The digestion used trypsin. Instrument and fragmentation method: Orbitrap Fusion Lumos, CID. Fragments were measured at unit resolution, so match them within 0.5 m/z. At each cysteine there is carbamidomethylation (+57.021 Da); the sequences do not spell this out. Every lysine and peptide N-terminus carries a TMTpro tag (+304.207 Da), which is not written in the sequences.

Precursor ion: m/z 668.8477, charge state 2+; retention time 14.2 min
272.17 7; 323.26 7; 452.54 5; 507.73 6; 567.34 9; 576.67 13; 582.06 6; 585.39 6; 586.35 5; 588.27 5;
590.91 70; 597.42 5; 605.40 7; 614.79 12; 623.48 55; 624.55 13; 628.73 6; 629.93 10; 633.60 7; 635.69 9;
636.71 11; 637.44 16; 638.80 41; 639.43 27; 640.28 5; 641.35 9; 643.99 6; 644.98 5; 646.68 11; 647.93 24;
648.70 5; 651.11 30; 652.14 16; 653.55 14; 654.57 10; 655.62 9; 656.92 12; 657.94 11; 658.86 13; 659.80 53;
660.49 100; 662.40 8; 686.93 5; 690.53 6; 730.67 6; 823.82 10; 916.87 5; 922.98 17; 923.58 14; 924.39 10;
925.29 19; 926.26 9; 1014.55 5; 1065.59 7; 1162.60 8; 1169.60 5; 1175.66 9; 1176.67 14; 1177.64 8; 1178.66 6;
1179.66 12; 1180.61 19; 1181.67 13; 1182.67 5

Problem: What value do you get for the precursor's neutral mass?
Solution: It comes to 1335.681 Da, via (m/z − 1.00728) × 2.

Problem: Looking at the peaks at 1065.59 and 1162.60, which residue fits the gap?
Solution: The observed gap, 97.01, agrees with the residue mass of proline (P), 97.05.

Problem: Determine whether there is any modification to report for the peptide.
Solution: No reportable modification.

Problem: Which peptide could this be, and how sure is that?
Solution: GHSCYRPR [85%]

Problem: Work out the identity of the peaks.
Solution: {"y2": 272.17, "p-18(2+)": 659.80, "b6": 1065.59, "b7": 1162.60}